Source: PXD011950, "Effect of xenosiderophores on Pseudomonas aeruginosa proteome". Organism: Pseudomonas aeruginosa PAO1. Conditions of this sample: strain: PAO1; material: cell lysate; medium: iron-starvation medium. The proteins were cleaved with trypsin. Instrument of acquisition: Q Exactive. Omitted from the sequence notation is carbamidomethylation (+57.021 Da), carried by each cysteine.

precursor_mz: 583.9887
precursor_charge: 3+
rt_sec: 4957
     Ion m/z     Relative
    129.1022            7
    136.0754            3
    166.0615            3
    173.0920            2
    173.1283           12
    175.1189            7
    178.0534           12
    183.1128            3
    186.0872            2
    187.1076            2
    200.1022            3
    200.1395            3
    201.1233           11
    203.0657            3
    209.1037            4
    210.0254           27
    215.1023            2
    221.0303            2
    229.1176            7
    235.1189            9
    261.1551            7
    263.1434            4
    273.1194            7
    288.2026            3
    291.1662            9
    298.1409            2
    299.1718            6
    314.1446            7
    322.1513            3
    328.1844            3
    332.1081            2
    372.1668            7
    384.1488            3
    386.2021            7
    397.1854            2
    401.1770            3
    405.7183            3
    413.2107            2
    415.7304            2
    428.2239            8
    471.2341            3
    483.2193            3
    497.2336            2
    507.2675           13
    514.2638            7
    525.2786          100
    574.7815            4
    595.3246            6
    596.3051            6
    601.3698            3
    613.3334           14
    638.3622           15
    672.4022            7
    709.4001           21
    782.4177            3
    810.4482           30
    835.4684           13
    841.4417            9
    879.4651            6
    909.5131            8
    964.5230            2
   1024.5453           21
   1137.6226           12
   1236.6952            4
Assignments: y1-H2O 129.1022, TA internal 173.0920, a2 173.1283, b2-H2O 183.1128, NA internal 186.0872, y2-NH3 187.1076, AQ internal 200.1022, b2 201.1233, DV internal 215.1023, ID internal 229.1176, PH internal 235.1189, y5++ 263.1434, SNA internal 273.1194, y3 291.1662, b3-NH3 298.1409, AQV internal 299.1718, NAQ internal 314.1446, PHS internal 322.1513, VID internal 328.1844, b4 386.2021, SNAQ internal 401.1770, y4 428.2239, b5-NH3 497.2336, y5-H2O 507.2675, b5 514.2638, y5 525.2786, b6-H2O 595.3246, b6-NH3 596.3051, b6 613.3334, y6 638.3622, y7 709.4001, y8 810.4482, b8 841.4417, y9 909.5131, y10 1024.5453, y11 1137.6226, y12 1236.6952
Peptide matches:
1. LSNAQVIDVTAIPHSGK [almost certain, 99%]
Explained intensity: 74%; Backbone bonds with an ion: 12 of 16; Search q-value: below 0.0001; Precursor neutral mass: 1748.944 Da